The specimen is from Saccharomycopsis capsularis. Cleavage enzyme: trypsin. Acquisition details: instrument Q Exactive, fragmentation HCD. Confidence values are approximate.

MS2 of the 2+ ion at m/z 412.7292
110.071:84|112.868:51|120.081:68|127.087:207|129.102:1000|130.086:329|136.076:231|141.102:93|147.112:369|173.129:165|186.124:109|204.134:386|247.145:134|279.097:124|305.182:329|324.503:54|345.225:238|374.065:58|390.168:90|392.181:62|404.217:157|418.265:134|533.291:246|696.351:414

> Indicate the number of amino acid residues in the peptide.
A total of 7 residues.

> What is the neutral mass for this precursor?
The m/z less the proton mass (1.00728), all multiplied by 2, is 823.444 Da.

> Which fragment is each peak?
y1-H2O = 129.102, y1-NH3 = 130.086, Imm-Y = 136.076, y1 = 147.112, y2-H2O = 186.124, y2 = 204.134, int(YD) = 279.097, y3 = 305.182, b3-NH3 = 390.168, int(YDL) = 392.181, p-NH3++ = 404.217, y4 = 418.265, y5 = 533.291, y6 = 696.351

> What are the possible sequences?
KYDLTGK 0.99

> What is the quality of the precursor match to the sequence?
The m/z calculates to 412.7293, so the error is -0.1 ppm.